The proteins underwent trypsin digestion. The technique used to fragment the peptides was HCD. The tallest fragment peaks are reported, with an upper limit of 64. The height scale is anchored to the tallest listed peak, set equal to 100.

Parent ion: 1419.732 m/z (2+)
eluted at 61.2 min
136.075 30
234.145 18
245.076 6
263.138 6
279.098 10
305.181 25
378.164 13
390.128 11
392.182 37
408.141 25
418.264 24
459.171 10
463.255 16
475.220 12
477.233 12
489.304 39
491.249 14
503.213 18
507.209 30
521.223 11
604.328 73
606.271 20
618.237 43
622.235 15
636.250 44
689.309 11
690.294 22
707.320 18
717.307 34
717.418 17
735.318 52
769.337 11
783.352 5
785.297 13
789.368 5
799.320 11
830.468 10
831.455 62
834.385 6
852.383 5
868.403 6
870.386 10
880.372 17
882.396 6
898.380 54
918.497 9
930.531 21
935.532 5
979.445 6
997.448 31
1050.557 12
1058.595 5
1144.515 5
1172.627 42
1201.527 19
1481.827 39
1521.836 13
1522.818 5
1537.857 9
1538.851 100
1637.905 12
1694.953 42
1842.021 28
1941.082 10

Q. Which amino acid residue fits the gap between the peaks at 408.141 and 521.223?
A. The observed gap, 113.082, agrees with the residue mass of leucine or isoleucine (L/I), 113.084.

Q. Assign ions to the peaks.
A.
234.145: y2 +SK
305.181: y3 +A
418.264: y4 +L
489.304: y5 +A
604.328: y6 +N[Deamidated]
717.418: y7 +I
831.455: y8 +N
930.531: y9 +V
1058.595: y10 +Q
1172.627: y11 +N
1481.827: y14 +PLV
1538.851: y15 +G
1637.905: y16 +V
1694.953: y17 +G
1842.021: y18 +F
1941.082: y19 +V
245.076: b2 +ED
408.141: b3 +Y
521.223: b4 +L
636.250: b5 +D
735.318: b6 +V
898.380: b7 +Y
997.448: b8 +V
1144.515: b9 +F
1201.527: b10 +G
1521.836: y15-NH3
390.128: b3-H2O
503.213: b4-H2O
618.237: b5-H2O
717.307: b6-H2O
880.372: b7-H2O
979.445: b8-H2O
707.320: a6
870.386: a7
263.138: int. VY
279.098: int. DY
378.164: int. DVY
392.182: int. DYL
477.233: int. DVYV
491.249: int. YLDV
507.209: int. DYLD
136.075: Y immonium

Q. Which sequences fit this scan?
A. EDYLDVYVFGVGPLVNQVNIN[Deamidated]ALASK
Certainty: high

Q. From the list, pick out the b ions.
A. b2, b3, b4, b5, b6, b7, b8, b9 and b10.

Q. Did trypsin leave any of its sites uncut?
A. No, none.

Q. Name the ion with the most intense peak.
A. The peak at m/z 1538.851 is y15: the last 15 residues (GPLVNQVNINALASK), charge 1+.